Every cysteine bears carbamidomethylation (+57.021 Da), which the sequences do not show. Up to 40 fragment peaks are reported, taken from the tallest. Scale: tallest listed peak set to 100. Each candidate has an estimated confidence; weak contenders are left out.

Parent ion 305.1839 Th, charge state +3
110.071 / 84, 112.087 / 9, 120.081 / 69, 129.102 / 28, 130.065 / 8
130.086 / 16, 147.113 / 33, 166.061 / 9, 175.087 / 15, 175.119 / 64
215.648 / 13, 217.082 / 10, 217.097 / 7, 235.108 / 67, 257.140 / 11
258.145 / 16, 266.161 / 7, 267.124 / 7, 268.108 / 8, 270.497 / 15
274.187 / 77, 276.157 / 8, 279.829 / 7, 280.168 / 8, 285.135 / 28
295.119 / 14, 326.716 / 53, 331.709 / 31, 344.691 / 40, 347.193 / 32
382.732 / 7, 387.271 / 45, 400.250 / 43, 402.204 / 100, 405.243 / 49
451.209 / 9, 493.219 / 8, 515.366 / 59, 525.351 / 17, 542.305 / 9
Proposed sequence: NFHKLVR (99%)
Chemical formula: C42H68N14O9 | Monoisotopic mass: 912.5294 Da | Explained intensity: 48% | Species: Homo sapiens | Precursor neutral mass: 912.530 Da
Ion assignments:
mz,ion
110.071,immonium H
112.087,immonium R-NH3
120.081,immonium F
175.119,y1
257.140,int(FH-CO)
266.161,int(HK)
274.187,y2
285.135,int(FH)
326.716,y5²⁺
387.271,y3
400.250,y6²⁺
515.366,y4

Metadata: Sample from Homo sapiens. Protease: trypsin. MS/MS acquired on Orbitrap Exploris 480. Where isotope peaks gave a fragment's charge, it was converted to its singly charged m/z.